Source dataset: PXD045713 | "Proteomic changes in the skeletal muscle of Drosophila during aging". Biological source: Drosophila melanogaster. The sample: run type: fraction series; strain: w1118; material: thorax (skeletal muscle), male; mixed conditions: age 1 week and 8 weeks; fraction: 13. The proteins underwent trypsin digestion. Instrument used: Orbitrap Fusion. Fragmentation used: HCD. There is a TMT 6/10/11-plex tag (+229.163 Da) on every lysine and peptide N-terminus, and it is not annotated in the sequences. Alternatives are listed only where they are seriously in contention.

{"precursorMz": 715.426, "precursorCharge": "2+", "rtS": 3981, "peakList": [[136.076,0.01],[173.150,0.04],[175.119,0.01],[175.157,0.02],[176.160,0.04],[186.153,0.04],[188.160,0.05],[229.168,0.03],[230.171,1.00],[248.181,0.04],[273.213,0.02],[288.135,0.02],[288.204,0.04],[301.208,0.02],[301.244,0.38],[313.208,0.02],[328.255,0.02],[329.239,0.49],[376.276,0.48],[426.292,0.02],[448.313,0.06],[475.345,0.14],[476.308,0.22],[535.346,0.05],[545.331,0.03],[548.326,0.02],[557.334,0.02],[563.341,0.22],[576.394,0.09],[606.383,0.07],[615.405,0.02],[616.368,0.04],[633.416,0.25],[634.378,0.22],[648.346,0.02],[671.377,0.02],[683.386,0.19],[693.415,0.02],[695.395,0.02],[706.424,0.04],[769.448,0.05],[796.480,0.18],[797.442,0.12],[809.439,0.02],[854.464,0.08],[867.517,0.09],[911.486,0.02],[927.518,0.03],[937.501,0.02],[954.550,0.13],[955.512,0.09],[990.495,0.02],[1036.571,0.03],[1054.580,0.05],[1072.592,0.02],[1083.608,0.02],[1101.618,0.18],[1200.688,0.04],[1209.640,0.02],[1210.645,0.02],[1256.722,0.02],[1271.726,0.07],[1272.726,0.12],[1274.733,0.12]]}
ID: VFSAYGTVK
Assignment confidence: very high, 99%
Theoretical neutral mass: 1428.8382 Da; Source protein: Protein boule (bol, Q24207); Location: 52-60
Peaks accounted for:
- immonium Y, 136.076
- cleaved tag, 230.171
- a1, 301.244
- b1, 329.239
- y1, 376.276
- a2, 448.313
- y2, 475.345
- b2, 476.308
- a3, 535.346
- b3-18, 545.331
- b3, 563.341
- y3, 576.394
- a4, 606.383
- y4-18, 615.405
- b4-18, 616.368
- y4, 633.416
- b4, 634.378
- parent-18(2+), 706.424
- a5, 769.448
- y5, 796.480
- b5, 797.442
- b6, 854.464
- y6, 867.517
- a7, 927.518
- b7-18, 937.501
- y7, 954.550
- b7, 955.512
- b8-18, 1036.571
- b8, 1054.580
- y8-18, 1083.608
- y8, 1101.618